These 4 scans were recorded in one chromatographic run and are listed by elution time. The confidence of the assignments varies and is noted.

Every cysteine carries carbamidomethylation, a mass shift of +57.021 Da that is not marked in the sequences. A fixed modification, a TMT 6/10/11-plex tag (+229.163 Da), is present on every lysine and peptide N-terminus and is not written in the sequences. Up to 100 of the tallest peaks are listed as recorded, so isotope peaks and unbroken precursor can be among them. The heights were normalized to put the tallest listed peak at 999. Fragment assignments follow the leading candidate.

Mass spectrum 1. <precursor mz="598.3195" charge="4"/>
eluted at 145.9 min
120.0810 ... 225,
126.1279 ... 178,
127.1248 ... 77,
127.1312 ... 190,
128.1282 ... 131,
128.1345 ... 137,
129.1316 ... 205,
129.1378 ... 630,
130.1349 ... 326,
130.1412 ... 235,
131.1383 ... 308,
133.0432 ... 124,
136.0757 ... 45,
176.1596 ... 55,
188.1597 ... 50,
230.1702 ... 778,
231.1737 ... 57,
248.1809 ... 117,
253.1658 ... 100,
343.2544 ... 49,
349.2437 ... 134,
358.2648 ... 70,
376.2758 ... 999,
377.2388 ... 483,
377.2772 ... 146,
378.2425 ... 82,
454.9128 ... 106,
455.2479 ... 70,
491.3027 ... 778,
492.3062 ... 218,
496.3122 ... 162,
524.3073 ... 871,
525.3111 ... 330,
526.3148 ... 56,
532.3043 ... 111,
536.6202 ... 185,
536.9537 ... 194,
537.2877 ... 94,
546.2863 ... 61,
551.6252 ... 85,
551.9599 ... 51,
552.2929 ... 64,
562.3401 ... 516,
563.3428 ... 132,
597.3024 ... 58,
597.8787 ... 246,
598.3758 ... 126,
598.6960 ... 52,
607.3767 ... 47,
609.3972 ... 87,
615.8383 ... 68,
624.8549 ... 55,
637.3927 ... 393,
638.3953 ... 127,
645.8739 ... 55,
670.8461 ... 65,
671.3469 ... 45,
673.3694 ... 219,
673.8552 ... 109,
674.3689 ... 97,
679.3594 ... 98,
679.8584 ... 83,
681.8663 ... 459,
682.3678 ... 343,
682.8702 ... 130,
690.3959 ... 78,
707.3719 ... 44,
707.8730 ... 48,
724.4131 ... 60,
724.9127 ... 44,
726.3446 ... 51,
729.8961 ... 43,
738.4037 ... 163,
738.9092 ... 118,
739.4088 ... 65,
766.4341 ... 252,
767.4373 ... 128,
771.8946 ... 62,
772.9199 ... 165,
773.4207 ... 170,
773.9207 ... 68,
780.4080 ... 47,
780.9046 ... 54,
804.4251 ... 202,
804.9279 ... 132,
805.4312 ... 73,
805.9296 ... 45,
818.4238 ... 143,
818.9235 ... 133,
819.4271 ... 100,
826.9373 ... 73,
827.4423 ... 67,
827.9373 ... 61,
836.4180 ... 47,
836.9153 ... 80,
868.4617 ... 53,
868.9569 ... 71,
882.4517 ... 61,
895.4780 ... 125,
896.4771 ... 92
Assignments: y1 +K 376.28 | y2 +D 491.30 | y3 +A 562.34 | y4 +Q 690.40 | b1 +F 377.24 | b2 +F 524.31 | b3 +I 637.39 | b4 +E 766.43 | b5 +E 895.48 | y1-18 358.26 | y4-17 673.37 | a1 349.24 | a2 496.31 | a3 609.40 | immonium F 120.08 | immonium C(cam) 133.04 | intact tag 230.17 | reporter 126.13 | reporter 127.12 | reporter 127.13 | reporter 128.13 | reporter 128.13 | reporter 129.13 | reporter 129.14 | reporter 130.13 | reporter 130.14 | reporter 131.14 | intact tag iso1 231.17 | y1 iso1 377.28 | b1 iso1 378.24 | y2 iso1 492.31 | b2 iso1 525.31 | b2 iso2 526.31 | y3 iso1 563.34 | b3 iso1 638.40 | y4-17 iso1 674.37 | b4 iso1 767.44 | b5 iso1 896.48
Proposed sequence: FFIEEM[+15.9949]IRDLCQADK via the M+1 peak
Conf.: 0.90
Alternative assignments: n/a
Calculated monoisotopic mass: 2388.2223 Da
Share of listed intensity explained: 63%
From protein: UDP-glucose 4-epimerase (GALE, Q14376)
Species: Homo sapiens

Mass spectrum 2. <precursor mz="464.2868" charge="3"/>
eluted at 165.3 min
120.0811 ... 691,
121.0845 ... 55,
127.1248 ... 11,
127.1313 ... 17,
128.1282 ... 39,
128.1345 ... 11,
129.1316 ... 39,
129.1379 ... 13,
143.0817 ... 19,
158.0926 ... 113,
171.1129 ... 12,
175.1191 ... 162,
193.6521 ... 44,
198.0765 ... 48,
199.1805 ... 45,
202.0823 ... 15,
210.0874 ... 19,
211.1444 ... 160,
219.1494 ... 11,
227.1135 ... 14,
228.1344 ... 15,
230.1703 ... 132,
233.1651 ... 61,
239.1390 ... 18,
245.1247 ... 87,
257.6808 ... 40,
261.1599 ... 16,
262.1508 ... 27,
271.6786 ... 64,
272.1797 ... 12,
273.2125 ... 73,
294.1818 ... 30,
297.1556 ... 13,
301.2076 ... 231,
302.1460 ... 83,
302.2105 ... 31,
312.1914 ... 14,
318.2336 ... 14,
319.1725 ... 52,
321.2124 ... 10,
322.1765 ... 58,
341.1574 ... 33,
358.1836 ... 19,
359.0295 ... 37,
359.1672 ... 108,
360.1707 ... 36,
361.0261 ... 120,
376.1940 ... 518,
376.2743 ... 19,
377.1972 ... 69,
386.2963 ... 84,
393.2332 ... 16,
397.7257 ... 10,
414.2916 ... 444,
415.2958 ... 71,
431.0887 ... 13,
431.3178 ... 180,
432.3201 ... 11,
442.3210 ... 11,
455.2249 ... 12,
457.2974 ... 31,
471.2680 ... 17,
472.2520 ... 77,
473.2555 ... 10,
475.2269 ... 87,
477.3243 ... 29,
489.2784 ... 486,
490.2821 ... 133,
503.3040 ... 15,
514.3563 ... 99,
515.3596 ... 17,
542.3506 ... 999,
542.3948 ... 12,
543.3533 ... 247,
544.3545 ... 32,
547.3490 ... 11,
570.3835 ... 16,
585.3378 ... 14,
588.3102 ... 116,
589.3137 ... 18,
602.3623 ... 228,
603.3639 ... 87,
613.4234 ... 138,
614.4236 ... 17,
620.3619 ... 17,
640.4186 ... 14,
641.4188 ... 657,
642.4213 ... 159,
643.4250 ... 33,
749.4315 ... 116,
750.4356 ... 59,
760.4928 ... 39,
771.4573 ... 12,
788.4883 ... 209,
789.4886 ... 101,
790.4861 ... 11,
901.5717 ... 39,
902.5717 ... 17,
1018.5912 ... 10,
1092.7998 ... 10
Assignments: y1 +R 175.12 | y2 +S 262.15 | y3 +G 319.17 | y4 +G 376.19 | y5 +L 489.28 | y6 +L 602.36 | y7 +F 749.43 | b1 +A 301.21 | b2 +I 414.29 | b3 +Q 542.35 | b4 +V 641.42 | b5 +F 788.49 | b6 +L 901.57 | y1-17 158.09 | y2-17 245.12 | y3-17 302.15 | y4-18 358.18 | y4-17 359.17 | y5-18 471.27 | y5-17 472.25 | y6-17 585.34 | b5-17 771.46 | a1 273.21 | a2 386.30 | a3 514.36 | a4 613.42 | a5 760.49 | int LG 171.11 | int GGS 202.08 | int QV 228.13 | int FL-28 233.17 | int FL 261.16 | immonium F 120.08 | intact tag 230.17 | reporter 127.12 | reporter 127.13 | reporter 128.13 | reporter 128.13 | reporter 129.13 | reporter 129.14 | immonium F iso1 121.08 | b1 iso1 302.21 | y4-17 iso1 360.17 | y4 iso1 377.20 | b2 iso1 415.30 | y5-17 iso1 473.26 | y5 iso1 490.28 | a3 iso1 515.36 | b3 iso1 543.35 | b3 iso2 544.35 | y6 iso1 603.36 | a4 iso1 614.42 | b4 iso1 642.42 | b4 iso2 643.43 | y7 iso1 750.44 | b5 iso1 789.49 | b5 iso2 790.49 | b6 iso1 902.57
Proposed sequence: AIQVFLLGGSR via the M+1 peak
Conf.: 0.99
Alternative assignments: n/a
Calculated monoisotopic mass: 1388.8343 Da
Share of listed intensity explained: 83%
From protein: Laminin subunit alpha-5 (LAMA5, O15230)
Species: Homo sapiens

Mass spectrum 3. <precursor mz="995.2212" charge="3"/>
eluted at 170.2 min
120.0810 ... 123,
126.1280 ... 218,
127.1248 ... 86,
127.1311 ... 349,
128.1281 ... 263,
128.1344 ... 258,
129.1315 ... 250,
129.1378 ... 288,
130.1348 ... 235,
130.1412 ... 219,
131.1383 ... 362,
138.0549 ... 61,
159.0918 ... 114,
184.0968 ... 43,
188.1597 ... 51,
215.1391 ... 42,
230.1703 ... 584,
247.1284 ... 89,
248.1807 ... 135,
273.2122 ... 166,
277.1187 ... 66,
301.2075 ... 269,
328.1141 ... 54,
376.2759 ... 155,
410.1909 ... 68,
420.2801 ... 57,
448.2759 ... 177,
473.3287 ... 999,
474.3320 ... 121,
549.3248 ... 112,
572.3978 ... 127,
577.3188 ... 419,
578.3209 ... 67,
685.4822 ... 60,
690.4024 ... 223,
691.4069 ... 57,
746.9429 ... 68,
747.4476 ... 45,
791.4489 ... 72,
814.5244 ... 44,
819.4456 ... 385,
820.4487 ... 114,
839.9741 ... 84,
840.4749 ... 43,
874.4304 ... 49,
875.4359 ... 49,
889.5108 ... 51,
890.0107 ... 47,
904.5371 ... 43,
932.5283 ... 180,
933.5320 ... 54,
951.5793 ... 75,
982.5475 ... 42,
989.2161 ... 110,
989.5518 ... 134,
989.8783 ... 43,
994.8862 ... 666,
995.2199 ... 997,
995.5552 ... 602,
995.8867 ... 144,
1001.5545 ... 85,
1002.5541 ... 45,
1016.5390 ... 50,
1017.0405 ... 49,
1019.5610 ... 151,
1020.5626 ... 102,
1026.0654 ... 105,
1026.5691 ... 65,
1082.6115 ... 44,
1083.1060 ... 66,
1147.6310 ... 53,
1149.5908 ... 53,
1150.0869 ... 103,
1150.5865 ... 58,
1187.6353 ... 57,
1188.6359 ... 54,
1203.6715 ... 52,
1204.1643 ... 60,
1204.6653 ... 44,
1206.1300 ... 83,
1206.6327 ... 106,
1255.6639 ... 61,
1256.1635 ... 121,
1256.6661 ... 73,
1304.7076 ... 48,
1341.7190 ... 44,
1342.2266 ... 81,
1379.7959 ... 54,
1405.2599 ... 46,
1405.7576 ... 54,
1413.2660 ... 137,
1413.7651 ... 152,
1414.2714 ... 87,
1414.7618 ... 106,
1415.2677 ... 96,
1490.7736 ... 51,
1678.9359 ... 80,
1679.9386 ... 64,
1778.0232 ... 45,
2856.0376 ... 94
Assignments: y1 +K 376.28 | y2 +P 473.33 | y3 +V 572.40 | y4 +I 685.48 | y5 +E 814.52 | y6 +H 951.58 | y10 1379.80 | y11(2+) +L 746.94 | y13 +GE 1678.94 | y13(2+) 839.97 | y14 +V 1778.02 | y14(2+) 889.51 | y15(2+) +W 982.55 | y16(2+) +S 1026.07 | y17(2+) +L 1082.61 | y19(2+) +LE 1203.67 | y21(2+) +FE 1341.72 | b1 +A 301.21 | b2 +F 448.28 | b3 +E 577.32 | b4 +L 690.40 | b5 +E 819.45 | b6 +L 932.53 | b7 +S 1019.56 | b9 +WV 1304.71 | b11 +GE 1490.77 | b16(2+) 1016.54 | b18(2+) +HE 1149.59 | b19(2+) +I 1206.13 | b20(2+) +V 1255.66 | b7-18 1001.55 | b8-18 1187.64 | a1 273.21 | a2 420.28 | a3 549.32 | a5 791.45 | a6 904.54 | precursor-17(3+) 989.22 | precursor(3+) 994.89 | int LT 215.14 | int FE 277.12 | immonium F 120.08 | immonium W 159.09 | intact tag 230.17 | reporter 126.13 | reporter 127.12 | reporter 127.13 | reporter 128.13 | reporter 128.13 | reporter 129.13 | reporter 129.14 | reporter 130.13 | reporter 130.14 | reporter 131.14 | y2 iso1 474.33 | b3 iso1 578.32 | b4 iso1 691.41 | y11(2+) iso1 747.45 | b5 iso1 820.45 | y13(2+) iso1 840.47 | y14(2+) iso1 890.01 | b6 iso1 933.53 | precursor-17(3+) iso1 989.55 | precursor-17(3+) iso2 989.88 | precursor(3+) iso1 995.22 | precursor(3+) iso2 995.56 | precursor(3+) iso3 995.89 | b7-18 iso1 1002.55 | b16(2+) iso1 1017.04 | b7 iso1 1020.56 | y16(2+) iso1 1026.57 | y17(2+) iso1 1083.11 | b18(2+) iso1 1150.09 | b18(2+) iso2 1150.59 | b8-18 iso1 1188.64 | y19(2+) iso1 1204.16 | y19(2+) iso2 1204.67 | b19(2+) iso1 1206.63 | b20(2+) iso1 1256.16 | b20(2+) iso2 1256.67 | y21(2+) iso1 1342.23 | y13 iso1 1679.94
Proposed sequence: AFELELSWVGELTNGRHEIVPK via the M+1 peak
Conf.: 0.99
Alternative assignments: n/a
Calculated monoisotopic mass: 2981.6380 Da
Share of listed intensity explained: 90%
From protein: Proteasome subunit alpha type-3 (PSMA3, P25788)
Species: Homo sapiens

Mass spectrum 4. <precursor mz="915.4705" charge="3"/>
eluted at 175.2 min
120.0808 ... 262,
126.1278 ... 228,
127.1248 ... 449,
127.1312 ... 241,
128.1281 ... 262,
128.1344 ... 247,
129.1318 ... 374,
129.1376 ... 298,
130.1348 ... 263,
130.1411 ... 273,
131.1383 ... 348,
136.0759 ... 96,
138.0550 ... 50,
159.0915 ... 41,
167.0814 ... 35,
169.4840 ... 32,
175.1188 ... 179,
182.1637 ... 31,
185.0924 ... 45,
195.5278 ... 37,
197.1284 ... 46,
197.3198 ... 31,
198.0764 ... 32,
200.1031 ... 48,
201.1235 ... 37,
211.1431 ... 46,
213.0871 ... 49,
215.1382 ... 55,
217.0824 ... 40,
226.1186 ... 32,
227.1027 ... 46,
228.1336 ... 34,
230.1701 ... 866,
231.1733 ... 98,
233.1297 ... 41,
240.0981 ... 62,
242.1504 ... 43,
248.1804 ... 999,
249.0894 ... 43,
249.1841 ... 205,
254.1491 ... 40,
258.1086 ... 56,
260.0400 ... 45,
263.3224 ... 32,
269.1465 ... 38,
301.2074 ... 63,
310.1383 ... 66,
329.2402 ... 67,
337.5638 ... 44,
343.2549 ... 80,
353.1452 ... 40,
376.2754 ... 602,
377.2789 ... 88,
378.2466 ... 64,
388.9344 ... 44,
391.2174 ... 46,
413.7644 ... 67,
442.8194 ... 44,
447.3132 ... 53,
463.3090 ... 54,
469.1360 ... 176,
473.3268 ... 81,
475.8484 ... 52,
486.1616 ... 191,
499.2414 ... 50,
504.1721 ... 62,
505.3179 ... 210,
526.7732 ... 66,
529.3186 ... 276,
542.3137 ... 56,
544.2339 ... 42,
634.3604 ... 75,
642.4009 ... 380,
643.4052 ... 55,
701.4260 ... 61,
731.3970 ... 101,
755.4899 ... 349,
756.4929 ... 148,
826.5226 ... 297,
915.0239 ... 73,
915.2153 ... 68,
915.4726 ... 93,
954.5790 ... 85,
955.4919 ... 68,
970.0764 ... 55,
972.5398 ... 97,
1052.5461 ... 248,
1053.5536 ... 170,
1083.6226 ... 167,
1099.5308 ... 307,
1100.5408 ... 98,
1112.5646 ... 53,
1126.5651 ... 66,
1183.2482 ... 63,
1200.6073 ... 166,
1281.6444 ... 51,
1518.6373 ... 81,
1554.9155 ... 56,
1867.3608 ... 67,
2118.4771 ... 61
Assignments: y1 +K 376.28 | y2 +E 505.32 | y3 +E 634.36 | y4(2+) +F 391.22 | y6 +SS 955.49 | y7 +P 1052.55 | y7(2+) 526.77 | b1 +A 301.21 | b3 +VE 529.32 | b4 +I 642.40 | b5 +L 755.49 | b6 +A 826.52 | b7 +Q 954.58 | b8 +E 1083.62 | immonium F 120.08 | intact tag 230.17 | reporter 126.13 | reporter 127.12 | reporter 127.13 | reporter 128.13 | reporter 128.13 | reporter 129.13 | reporter 129.14 | reporter 130.13 | reporter 130.14 | reporter 131.14 | intact tag iso1 231.17 | y1 iso1 377.28 | b4 iso1 643.41 | b5 iso1 756.49 | y7 iso1 1053.55
Proposed sequence: AVEILAQEMM[+15.9949]TDLPSSFEEK via the M+2 peak
Conf.: 0.55
Alternative assignments: AVEILAQEM[+15.9949]MTDLPSSFEEK via the M+2 peak, probability 0.45
From protein: Sterol carrier protein 2 (SCP2, P22307)
Species: Homo sapiens

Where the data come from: The sample comes from Homo sapiens. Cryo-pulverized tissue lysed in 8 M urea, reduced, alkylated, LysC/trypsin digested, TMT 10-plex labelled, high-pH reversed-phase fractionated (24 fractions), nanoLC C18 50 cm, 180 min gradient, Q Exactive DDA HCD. Sample details: material: lung tissue; clinical group: never-smoker lung adenocarcinoma without EGFR or ALK alteration; extract: tryptic peptides, high-pH reversed-phase fraction, global proteome; fraction: 8. enzyme=trypsin. Which instrument and fragmentation? Q Exactive and HCD.